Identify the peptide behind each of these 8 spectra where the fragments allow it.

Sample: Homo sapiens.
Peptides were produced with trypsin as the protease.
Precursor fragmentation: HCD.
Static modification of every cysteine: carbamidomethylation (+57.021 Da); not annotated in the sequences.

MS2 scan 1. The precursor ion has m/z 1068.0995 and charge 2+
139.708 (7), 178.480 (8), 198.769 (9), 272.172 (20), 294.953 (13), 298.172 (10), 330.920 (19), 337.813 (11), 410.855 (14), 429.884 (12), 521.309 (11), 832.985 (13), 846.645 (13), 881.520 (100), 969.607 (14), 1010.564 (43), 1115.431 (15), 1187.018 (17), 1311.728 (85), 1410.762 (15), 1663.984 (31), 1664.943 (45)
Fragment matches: 272.172 y(2), 881.520 y(8), 1010.564 y(9), 1311.728 y(12)
Potential peptides:
- LGAQTPVGVSTLEPGQTLLPR with an M+1 precursor - 55%
- LGAQ[Deamidated]TPVGVSTLEPGQTLLPR - 5%
The extra dalton could be deamidation or an isotope peak.

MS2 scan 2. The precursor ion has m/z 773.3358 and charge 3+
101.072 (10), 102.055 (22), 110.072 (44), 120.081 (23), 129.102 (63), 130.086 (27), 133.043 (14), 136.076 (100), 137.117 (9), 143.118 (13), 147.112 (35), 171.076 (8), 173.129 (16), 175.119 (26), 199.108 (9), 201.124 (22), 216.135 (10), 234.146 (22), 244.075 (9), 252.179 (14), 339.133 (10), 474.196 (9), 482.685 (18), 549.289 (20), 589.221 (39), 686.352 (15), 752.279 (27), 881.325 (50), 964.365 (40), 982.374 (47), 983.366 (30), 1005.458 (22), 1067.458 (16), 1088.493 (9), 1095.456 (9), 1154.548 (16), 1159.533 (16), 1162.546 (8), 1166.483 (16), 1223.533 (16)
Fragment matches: 102.055 E immonium, 110.072 H immonium, 129.102 y(1)-H2O, 130.086 y(1)-NH3, 136.076 Y immonium, 147.112 y(1), 216.135 y(2)-H2O, 234.146 y(2), 474.196 b(4), 482.685 b(8)-H2O^2+, 549.289 y(5), 589.221 b(5), 686.352 y(6), 752.279 b(6), 881.325 b(7), 964.365 b(8)-H2O, 982.374 b(8), 1005.458 y(9), 1067.458 a(9), 1095.456 b(9), 1159.533 y(11)-CH4SO, 1166.483 b(10), 1223.533 y(11)
Potential peptides:
- SRDDDYETIAM[Oxidation]STMHTDVSK - 95%
Monoisotopic mass: 2316.9838 Da
Explained intensity: 74%

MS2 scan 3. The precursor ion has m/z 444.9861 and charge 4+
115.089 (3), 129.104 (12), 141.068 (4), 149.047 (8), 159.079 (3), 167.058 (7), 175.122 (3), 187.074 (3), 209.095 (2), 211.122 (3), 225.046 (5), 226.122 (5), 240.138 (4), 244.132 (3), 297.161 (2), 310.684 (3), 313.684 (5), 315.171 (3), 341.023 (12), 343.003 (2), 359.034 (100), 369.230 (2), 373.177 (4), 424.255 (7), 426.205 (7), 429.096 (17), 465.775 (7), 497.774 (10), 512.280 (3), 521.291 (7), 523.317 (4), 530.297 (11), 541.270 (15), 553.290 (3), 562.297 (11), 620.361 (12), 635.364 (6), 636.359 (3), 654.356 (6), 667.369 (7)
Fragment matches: 159.079 a(2), 175.122 y(1), 187.074 b(2), 297.161 b(3)-H2O, 310.684 y(6)^2+, 315.171 b(3), 369.230 y(3), 373.177 internal DKE, 424.255 y(8)^2+, 426.205 b(4)-H2O, 465.775 y(9)-CH4SO^2+, 497.774 y(9)^2+, 530.297 y(10)-CH4SO^2+, 541.270 b(5), 553.290 y(10)-H2O^2+, 562.297 y(10)^2+, 620.361 y(6), 635.364 y(12)-CH4SO^2+, 654.356 b(6), 667.369 y(12)^2+
Potential peptides:
- ADKEPLEM[Oxidation]ARPPGPPR - 99%
Monoisotopic mass: 1775.8989 Da
Explained intensity: 37%

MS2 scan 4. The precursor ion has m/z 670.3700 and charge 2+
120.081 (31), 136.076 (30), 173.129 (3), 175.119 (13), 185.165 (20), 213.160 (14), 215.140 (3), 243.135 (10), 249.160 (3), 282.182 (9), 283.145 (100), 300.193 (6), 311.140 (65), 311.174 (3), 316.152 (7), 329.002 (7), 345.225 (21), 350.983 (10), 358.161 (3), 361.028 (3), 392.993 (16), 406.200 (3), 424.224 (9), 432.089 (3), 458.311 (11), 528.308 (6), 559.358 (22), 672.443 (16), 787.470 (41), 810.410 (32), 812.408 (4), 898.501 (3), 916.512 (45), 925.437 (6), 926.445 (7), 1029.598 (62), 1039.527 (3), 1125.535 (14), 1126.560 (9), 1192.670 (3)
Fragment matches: 120.081 F immonium, 136.076 Y immonium, 175.119 y(1), 215.140 internal LT, 243.135 internal LE, 283.145 a(2), 311.140 b(2), 345.225 y(3), 358.161 internal LEN[Deamidated], 406.200 internal YLE, 424.224 b(3), 458.311 y(4), 559.358 y(5), 672.443 y(6), 787.470 y(7), 898.501 y(8)-H2O, 916.512 y(8), 1029.598 y(9), 1192.670 y(10)
Potential peptides:
- FYLEN[Deamidated]LTLGIR - 99%
Monoisotopic mass: 1338.7184 Da
Explained intensity: 73%

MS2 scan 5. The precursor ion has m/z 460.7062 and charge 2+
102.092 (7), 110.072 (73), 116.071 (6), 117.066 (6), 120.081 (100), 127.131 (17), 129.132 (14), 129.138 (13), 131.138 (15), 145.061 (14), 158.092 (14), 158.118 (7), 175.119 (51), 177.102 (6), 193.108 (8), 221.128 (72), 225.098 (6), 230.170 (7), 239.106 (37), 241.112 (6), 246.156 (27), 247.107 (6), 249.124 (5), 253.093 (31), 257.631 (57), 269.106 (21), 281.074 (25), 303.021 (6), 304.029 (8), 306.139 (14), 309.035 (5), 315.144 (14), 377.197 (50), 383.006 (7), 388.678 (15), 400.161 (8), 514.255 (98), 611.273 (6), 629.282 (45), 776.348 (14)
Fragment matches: 110.072 H immonium, 117.066 a(1), 120.081 F immonium, 145.061 b(1), 158.092 y(1)-NH3, 175.119 y(1), 225.098 internal DH-CO, 241.112 internal HM-CO, 246.156 y(2), 253.093 internal DH, 257.631 y(4)^2+, 269.106 internal HM, 306.139 y(5)-H2O^2+, 315.144 y(5)^2+, 377.197 y(3), 388.678 y(6)^2+, 400.161 internal FDH, 514.255 y(4), 611.273 y(5)-H2O, 629.282 y(5), 776.348 y(6)
Potential peptides:
- [Carbamyl]-TFDHMAR - 99%
Monoisotopic mass: 919.3970 Da
Explained intensity: 71%

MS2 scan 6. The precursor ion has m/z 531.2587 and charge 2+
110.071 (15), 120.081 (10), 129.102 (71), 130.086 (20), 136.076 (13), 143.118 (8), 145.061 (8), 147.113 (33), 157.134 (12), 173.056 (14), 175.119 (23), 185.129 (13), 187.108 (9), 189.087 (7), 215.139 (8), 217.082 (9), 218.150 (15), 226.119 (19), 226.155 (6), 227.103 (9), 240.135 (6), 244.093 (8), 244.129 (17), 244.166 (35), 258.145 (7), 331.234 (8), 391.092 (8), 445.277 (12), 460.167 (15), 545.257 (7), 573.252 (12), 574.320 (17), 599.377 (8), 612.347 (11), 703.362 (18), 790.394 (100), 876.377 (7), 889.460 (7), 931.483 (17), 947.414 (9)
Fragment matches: 129.102 y(1)-H2O, 130.086 y(1)-NH3, 145.061 a(2), 147.113 y(1), 157.134 internal LA-CO, 173.056 b(2), 185.129 internal LA, 187.108 internal VS, 189.087 internal SE-CO, 217.082 internal SE, 218.150 y(2), 244.093 internal EN, 244.129 a(3), 331.234 y(3), 445.277 y(4), 460.167 internal SEEN, 574.320 y(5), 703.362 y(6), 790.394 y(7), 889.460 y(8)
Potential peptides:
- N[Deamidated]GVSEENLAK - 99%
Monoisotopic mass: 1060.5037 Da
Explained intensity: 63%

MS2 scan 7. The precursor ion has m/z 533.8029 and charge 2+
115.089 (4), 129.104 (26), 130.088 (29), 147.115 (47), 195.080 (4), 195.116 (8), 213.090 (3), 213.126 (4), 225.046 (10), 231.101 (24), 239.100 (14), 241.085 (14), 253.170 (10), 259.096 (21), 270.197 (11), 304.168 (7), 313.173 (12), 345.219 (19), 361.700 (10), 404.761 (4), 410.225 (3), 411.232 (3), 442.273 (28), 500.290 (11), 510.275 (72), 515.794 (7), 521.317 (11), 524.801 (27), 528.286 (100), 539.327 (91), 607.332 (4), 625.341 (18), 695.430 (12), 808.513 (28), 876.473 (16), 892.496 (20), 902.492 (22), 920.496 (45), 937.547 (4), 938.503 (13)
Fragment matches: 129.104 y(1)-H2O, 130.088 y(1)-NH3, 147.115 y(1), 195.116 internal PP, 213.126 y(4)-NH3^2+, 231.101 a(2), 241.085 b(2)-H2O, 259.096 b(2), 270.197 internal LR, 304.168 b(5)-H2O^2+, 313.173 b(5)^2+, 345.219 y(3), 361.700 b(6)^2+, 404.761 y(7)^2+, 410.225 b(7)^2+, 442.273 y(4), 500.290 a(4), 510.275 b(4)-H2O, 521.317 y(5)-H2O, 524.801 precursor-H2O^2+, 528.286 b(4), 539.327 y(5), 607.332 b(5)-H2O, 625.341 b(5), 695.430 y(6), 808.513 y(7), 892.496 a(8), 902.492 b(8)-H2O, 920.496 b(8)
Potential peptides:
- EELRPPPTK - 99%
Monoisotopic mass: 1065.5819 Da
Explained intensity: 89%

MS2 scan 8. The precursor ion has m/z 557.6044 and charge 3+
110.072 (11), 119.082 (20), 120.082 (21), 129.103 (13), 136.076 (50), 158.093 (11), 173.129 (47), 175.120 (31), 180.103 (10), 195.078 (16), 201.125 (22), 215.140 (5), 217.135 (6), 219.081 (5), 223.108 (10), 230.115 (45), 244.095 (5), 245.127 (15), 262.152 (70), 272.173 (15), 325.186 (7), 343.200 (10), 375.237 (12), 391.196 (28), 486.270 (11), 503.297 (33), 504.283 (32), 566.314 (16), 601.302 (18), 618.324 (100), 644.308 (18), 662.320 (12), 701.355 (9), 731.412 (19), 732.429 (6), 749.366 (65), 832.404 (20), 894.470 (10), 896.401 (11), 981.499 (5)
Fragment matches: 158.093 y(1)-NH3, 175.120 y(1), 215.140 internal LT, 219.081 internal SM, 230.115 b(2), 245.127 y(2)-NH3, 262.152 y(2), 325.186 b(3)-H2O, 343.200 b(3), 391.196 y(3), 486.270 y(4)-H2O, 504.283 y(4), 601.302 y(5)-NH3, 618.324 y(5), 644.308 b(6)-H2O, 662.320 b(6), 749.366 y(6), 832.404 y(7)-CH4SO, 896.401 y(7)
Potential peptides:
- TQLTSMLM[Oxidation]MNLESR - 99%
Monoisotopic mass: 1669.7837 Da
Explained intensity: 59%